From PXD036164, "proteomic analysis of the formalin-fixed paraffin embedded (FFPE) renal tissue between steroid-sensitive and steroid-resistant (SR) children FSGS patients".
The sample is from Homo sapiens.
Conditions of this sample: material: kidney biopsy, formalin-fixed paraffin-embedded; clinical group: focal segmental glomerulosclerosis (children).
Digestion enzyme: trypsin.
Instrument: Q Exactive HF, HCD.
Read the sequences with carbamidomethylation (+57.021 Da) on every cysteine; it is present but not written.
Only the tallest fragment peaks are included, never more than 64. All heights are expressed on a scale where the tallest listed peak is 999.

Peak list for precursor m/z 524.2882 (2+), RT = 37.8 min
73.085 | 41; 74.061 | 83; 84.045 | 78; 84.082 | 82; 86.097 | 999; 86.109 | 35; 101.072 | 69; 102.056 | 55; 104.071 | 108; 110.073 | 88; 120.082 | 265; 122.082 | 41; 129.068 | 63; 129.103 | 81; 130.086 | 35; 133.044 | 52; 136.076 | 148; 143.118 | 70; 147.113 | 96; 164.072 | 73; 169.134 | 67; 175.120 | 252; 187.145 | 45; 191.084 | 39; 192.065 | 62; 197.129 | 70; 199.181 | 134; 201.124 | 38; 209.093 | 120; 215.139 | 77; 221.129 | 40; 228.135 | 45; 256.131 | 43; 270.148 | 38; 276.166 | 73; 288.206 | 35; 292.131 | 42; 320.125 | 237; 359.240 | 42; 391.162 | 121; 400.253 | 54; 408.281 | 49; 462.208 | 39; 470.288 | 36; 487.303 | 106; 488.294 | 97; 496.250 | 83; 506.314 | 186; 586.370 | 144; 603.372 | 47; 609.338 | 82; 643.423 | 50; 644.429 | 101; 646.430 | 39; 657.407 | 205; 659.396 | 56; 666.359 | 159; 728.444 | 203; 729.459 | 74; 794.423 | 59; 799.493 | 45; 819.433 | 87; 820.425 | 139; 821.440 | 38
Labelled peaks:
y1	175.120
y2	288.206
y3	359.240
y4	487.303
y5	586.370
y6	657.407
y7	728.444
b1	192.065
b2	320.125
b3	391.162
a1	164.072
a2	292.131
internal VQ	228.135
Imm-Q-17	84.045
Imm-L/I	86.097
Imm-Q	101.072
Imm-Y	136.076
Sequence: [Formyl]-YQAAVQALR (prob. 90%)
Modified residues: formylation on the N-terminus; Chemical formula: C46H74N14O14; Calculated mass: 1046.5509 Da; Precursor error: +10.4 ppm; Share of listed intensity explained: 45%; Species: Homo sapiens; Order not shown by the fragments: none